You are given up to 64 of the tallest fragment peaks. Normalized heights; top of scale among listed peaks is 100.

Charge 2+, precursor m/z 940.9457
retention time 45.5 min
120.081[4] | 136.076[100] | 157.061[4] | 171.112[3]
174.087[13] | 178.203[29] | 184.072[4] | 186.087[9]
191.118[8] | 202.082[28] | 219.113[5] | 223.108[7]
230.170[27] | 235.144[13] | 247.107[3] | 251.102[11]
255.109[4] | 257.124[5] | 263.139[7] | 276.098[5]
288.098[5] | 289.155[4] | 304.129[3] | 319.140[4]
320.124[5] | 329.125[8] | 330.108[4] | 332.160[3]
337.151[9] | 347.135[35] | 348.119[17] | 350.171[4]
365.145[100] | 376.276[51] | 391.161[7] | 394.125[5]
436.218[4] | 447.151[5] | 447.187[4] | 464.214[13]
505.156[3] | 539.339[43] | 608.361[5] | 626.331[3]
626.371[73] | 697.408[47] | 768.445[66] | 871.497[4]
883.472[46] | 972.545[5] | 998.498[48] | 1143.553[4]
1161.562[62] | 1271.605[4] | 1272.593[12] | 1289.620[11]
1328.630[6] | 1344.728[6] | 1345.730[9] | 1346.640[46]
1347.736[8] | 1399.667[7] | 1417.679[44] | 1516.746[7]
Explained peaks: [(136.076, "Y immonium"), (171.112, "VA internal"), (174.087, "a2+"), (184.072, "b2-H2O+"), (186.087, "GQ internal"), (202.082, "b2+"), (223.108, "SY-CO internal"), (230.170, "intact tag"), (235.144, "YV-CO internal"), (251.102, "SY internal"), (257.124, "AGQ internal"), (263.139, "YV internal"), (332.160, "SYV-H2O internal"), (337.151, "a3+"), (347.135, "b3-H2O+"), (348.119, "b3-NH3+"), (350.171, "SYV internal"), (365.145, "b3+"), (376.276, "y1+"), (394.125, "YDD internal"), (436.218, "a4+"), (447.187, "b4-NH3+"), (464.214, "b4+"), (539.339, "y2+"), (608.361, "y3-H2O+"), (626.371, "y3+"), (697.408, "y4+"), (768.445, "y5+"), (883.472, "y6+"), (998.498, "y7+"), (1143.553, "y8-H2O+"), (1161.562, "y8+"), (1271.605, "y9-H2O+"), (1272.593, "y9-NH3+"), (1289.620, "y9+"), (1328.630, "y10-H2O+"), (1346.640, "y10+"), (1399.667, "y11-H2O+"), (1417.679, "y11+"), (1516.746, "y12+")]
Ranked matches:
  NSYVAGQYDDAASYK(+229.16): secure
Modified residues: a TMT 6/10/11-plex tag on K15 | Explained intensity: 88% | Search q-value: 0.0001 | Protein: Glucose-6-phosphate 1-dehydrogenase X (G6pdx, Q00612) | Position in protein: 105-119 | Stretches of unproven order: N1-S2

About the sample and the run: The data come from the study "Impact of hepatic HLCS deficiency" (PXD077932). Organism of origin: Mus musculus. Sample details: run type: fraction series; material: liver; genotype: Hlcs floxed; time: 24 h fasted; tmt mix: eGFP-injected control and iCre-injected Hlcs liver knockout; fraction: 7. Digested with trypsin. Acquired on Orbitrap Fusion Lumos with HCD.